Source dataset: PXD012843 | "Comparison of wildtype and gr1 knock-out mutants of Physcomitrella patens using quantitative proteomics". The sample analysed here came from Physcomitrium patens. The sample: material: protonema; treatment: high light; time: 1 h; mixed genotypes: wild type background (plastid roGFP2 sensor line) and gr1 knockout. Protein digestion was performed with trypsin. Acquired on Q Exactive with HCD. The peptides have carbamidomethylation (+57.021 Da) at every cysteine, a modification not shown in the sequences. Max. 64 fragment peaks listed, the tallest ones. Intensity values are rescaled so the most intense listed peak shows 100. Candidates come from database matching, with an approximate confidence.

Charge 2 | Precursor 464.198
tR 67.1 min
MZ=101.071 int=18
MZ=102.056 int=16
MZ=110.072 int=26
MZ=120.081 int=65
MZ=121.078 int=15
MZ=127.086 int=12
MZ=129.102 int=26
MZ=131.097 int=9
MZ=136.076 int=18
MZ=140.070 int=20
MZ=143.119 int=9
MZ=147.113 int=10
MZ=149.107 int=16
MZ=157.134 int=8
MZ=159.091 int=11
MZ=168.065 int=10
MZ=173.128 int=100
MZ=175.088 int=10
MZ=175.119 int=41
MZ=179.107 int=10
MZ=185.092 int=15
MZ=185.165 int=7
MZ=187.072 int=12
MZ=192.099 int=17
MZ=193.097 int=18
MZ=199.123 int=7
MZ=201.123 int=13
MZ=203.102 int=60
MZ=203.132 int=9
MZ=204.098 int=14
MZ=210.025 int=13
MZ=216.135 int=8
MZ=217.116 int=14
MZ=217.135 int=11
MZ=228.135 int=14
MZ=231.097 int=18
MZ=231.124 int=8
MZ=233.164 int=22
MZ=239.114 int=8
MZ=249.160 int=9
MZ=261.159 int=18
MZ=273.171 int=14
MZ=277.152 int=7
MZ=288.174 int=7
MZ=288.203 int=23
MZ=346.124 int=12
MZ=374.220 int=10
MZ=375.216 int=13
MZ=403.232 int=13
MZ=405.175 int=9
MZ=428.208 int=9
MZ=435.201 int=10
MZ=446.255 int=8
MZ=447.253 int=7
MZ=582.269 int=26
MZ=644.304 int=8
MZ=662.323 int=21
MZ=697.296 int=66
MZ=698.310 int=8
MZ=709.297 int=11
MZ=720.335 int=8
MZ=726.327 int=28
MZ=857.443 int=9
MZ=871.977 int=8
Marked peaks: 697.30 = y5 | 120.08 = Imm-F | 203.10 = a2 | 175.12 = y1 | 582.27 = y4 | 231.10 = b2 | 102.06 = Imm-E | 346.12 = b3 | 435.20 = y3
What it could be:
#1 TEDFMER, 90%
Modifications: none; Monoisotopic mass: 926.3804 Da; Intensity explained: 29%; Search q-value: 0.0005; Source protein: Enoyl reductase (ER) domain-containing protein (LOC112289939, A9SWH3); Protein positions: 193-199; Protein's organism: Physcomitrium patens; Neutral mass: 926.381 Da; Stretches of unproven order: T1-E2, M5-E6